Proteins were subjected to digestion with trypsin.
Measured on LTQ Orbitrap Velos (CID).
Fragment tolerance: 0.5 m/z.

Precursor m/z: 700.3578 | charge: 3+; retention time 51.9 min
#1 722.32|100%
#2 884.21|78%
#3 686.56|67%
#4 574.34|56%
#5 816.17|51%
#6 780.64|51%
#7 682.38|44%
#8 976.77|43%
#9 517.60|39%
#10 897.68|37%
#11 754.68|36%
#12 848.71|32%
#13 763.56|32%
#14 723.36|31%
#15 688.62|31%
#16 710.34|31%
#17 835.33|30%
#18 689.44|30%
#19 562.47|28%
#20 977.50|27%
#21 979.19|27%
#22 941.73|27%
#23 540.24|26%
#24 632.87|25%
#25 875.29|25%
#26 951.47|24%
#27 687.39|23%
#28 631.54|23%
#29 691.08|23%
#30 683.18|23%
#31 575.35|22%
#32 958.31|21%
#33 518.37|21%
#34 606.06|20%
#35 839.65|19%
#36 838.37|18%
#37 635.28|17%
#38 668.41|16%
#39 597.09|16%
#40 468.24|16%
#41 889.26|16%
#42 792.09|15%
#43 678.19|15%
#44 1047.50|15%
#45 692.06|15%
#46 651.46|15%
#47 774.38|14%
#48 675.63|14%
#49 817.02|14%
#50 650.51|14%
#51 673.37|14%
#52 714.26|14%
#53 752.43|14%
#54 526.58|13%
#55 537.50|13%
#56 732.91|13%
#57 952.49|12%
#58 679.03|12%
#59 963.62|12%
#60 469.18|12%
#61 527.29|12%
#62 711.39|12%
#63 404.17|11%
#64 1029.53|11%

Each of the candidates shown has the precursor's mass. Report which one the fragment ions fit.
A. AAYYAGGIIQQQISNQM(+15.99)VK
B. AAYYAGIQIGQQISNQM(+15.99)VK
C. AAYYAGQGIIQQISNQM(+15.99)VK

Option: B; peptide: AAYYAGIQIGQQISNQM(+15.99)VK.

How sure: 0.99
Peaks accounted for:
y6: 722.32
y15²⁺: 816.17
y14²⁺: 780.64
b18²⁺: 976.77
y16²⁺: 897.68
y6+i: 723.36
b7: 710.34
y7: 835.33
y17²⁺: 979.19
b5: 540.24
b12²⁺: 632.87
b9: 951.47
y11²⁺: 631.54
b8: 838.37
y5: 635.28
b14²⁺: 732.91
b9+i: 952.49
y8: 963.62
b7+i: 711.39